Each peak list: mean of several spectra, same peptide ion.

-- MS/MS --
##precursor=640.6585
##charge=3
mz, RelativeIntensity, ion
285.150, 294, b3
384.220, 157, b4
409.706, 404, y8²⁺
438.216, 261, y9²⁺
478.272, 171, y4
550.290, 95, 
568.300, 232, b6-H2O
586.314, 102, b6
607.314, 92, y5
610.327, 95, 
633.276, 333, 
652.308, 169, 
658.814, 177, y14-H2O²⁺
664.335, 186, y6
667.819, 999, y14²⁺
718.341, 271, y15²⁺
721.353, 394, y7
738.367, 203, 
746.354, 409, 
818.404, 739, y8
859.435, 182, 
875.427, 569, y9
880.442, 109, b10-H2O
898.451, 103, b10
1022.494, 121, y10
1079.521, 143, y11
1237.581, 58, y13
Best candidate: ANVVTTPGTGFGPGGEGFVR [near certain]
PTMs: none
Chemical formula: C85H130N24O27
Share of listed intensity explained: 79%
Backbone bonds with an ion: 13 of 19

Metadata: Material from Zea mays was analysed. Method used for fragmentation: CID.